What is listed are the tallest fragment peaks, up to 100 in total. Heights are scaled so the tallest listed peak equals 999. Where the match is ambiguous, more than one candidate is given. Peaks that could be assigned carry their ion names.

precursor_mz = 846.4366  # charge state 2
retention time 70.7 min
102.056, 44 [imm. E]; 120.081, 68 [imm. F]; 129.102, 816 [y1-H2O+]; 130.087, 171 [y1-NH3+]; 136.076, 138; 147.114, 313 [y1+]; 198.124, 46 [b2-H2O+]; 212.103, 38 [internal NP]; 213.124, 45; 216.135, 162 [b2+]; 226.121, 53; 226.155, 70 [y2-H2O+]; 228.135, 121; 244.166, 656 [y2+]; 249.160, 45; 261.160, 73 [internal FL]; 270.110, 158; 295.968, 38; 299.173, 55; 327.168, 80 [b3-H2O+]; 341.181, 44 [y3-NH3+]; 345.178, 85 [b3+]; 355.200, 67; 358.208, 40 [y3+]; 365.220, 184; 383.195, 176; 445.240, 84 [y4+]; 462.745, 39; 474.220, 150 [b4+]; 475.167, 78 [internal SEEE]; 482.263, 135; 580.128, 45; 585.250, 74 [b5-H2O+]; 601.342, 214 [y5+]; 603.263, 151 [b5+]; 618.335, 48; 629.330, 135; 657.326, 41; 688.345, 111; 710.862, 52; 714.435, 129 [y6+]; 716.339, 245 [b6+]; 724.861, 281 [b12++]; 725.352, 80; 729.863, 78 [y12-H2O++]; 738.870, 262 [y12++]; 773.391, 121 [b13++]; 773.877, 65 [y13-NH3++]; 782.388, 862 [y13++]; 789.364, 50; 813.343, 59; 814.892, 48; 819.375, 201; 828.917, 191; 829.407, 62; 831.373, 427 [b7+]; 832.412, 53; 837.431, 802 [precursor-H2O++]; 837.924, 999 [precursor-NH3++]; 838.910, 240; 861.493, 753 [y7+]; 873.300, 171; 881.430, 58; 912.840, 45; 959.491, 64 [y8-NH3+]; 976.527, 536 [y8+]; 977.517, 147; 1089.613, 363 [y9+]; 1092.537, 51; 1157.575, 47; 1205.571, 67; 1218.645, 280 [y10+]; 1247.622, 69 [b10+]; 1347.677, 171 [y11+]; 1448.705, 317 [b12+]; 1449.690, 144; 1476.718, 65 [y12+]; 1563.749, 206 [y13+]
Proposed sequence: KSEEEIDFLRSNPK
Estimated confidence: 99%
Competing matches: none
Chemical formula: C73H118N20O26
Cleavages seen: 13 of 13
Source protein: Eukaryotic translation initiation factor 3 subunit L (EIF3L, Q9Y262)
Protein positions: 207-220

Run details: The sample was prepared from Homo sapiens. Sample conditions: method: Q Exactive, LC-MS/MS. Cleavage enzyme: trypsin. Note that fragmentation was by HCD.